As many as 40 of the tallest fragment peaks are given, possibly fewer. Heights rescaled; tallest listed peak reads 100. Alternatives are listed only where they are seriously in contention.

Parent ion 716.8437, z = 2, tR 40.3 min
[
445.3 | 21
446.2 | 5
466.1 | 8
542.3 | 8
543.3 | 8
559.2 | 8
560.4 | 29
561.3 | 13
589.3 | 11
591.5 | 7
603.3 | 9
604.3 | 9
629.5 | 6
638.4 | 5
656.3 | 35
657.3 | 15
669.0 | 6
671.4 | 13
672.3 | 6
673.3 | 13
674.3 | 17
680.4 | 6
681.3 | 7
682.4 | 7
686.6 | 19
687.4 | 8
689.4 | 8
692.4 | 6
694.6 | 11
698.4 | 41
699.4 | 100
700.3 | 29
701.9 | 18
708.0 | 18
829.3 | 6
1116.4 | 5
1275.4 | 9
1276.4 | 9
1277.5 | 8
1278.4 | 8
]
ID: (tmt)-SSQC(cam)HTGSSPR (90%)
Precursor error: +0.1 ppm
Intensity explained: 9%
Bond coverage: 3 of 10
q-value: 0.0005
Protein match: NF-kappa-B-repressing factor (NKRF, O15226)
Residues: 421-431
Taxon: Homo sapiens
Observed mass: 1431.673 Da
What each peak is:
708.0  prec-H2O^2
674.3  b4-H2O
692.4  b4
829.3  b5
1116.4  y10

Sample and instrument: The study's record names Homo sapiens and Bos taurus. Sample conditions: strain: HEK293T; material: cells. Proteins were proteolysed with trypsin. Instrument used: Orbitrap Fusion Lumos. Fragmentation used: CID. Fragment tolerance: 0.5 m/z.